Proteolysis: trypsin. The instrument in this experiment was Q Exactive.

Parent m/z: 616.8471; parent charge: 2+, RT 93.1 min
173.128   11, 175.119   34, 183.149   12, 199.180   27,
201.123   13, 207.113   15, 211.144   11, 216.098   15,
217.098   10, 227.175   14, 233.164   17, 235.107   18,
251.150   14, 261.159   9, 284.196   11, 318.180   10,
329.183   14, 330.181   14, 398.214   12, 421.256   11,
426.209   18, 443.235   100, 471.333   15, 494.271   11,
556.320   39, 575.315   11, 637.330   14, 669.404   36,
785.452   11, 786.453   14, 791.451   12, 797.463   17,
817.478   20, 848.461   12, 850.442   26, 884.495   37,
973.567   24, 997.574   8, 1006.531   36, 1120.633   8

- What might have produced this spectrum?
  LLGVNVTDFVR, probability 90%

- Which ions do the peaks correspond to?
  1006.531 y9 | 175.119 y1 | 199.180 a2 | 850.442 y7 | 637.330 y5 | 227.175 b2 | 284.196 b3 | 421.256 y3

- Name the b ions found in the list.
  b2 and b3.

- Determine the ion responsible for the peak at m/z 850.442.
  At m/z 850.442 the ion is y7, which denotes the last 7 residues (NVTDFVR), charge 1+.

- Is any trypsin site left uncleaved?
  No, none.

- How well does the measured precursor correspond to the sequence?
  The calculated value is m/z 616.8535, and the resulting error is -10.4 ppm.